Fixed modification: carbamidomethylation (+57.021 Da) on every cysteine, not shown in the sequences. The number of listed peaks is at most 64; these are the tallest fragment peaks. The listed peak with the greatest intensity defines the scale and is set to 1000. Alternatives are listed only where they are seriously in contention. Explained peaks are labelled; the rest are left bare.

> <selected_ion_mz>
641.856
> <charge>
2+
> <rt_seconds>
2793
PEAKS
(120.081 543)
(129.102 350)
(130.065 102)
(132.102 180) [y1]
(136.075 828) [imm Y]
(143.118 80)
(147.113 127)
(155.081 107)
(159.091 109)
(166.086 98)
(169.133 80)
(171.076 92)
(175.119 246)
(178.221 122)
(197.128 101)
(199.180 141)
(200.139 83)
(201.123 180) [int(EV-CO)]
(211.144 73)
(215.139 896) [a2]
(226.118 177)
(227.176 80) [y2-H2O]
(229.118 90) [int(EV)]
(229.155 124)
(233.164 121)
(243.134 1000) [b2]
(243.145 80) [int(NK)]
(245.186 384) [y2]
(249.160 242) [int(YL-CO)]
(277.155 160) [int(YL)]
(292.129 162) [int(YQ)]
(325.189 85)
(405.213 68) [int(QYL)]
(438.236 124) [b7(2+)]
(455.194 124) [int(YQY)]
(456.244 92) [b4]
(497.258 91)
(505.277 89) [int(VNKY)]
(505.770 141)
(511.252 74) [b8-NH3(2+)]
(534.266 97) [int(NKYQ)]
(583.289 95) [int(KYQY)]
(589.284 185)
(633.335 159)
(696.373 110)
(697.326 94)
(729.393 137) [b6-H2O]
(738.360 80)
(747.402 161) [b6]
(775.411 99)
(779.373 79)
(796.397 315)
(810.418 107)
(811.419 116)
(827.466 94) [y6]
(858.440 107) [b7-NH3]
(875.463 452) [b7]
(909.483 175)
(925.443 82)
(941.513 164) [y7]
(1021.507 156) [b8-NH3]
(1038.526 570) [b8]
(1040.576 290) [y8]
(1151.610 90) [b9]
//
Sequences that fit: {"LEVNKYQYLL": "99%"}
Chemical formula: C61H95N13O17; Monoisotopic mass: 1281.6969 Da; Share of listed intensity explained: 60%; Source protein: Metalloproteinase inhibitor 3 (TIMP3, P35625); Peptide ends: one end was not made by the enzyme

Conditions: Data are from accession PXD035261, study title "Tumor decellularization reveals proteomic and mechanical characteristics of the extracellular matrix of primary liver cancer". Sample organism: Homo sapiens. enzyme=trypsin. Setup: Orbitrap Fusion Lumos, HCD.